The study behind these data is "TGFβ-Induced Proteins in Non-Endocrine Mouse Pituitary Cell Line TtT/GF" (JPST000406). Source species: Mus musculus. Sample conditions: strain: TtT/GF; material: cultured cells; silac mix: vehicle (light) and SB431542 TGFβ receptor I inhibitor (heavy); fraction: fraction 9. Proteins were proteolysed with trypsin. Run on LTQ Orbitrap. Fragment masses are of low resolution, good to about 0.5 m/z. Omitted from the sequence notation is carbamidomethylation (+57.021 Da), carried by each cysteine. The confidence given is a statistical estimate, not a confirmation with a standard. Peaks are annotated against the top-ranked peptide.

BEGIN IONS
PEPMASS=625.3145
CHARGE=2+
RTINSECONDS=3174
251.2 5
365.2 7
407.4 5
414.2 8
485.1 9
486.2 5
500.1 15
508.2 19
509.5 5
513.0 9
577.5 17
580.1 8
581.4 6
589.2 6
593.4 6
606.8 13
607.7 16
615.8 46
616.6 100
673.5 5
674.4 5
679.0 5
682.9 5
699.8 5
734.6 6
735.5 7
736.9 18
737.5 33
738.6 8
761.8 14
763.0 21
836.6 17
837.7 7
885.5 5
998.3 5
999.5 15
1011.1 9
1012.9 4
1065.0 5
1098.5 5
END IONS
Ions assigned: y3 +LVK(+6.02) 365.2, y5 +PD 577.5, y6 +C 737.5, y7 +V 836.6, y8 +Y 999.5, b2 +YS 251.2, b3 +Y 414.2, b4 +V 513.0, b5 +C 673.5, b7 +PD 885.5, b8 +L 998.3, a4 485.1, precursor-H2O++ 616.6, y6 isotope 738.6, y7 isotope 837.7
First choice: YSYVCPDLVK(+6.02), probability 99%
Elemental formula: C51[13C]6H86N12O17S | Theoretical neutral mass: 1248.6156 Da | Mass error: -0.9 ppm | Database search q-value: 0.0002 | Protein's organism: Mus musculus | Residues the ladder does not order: Y1-S2, P6-D7, V9-K10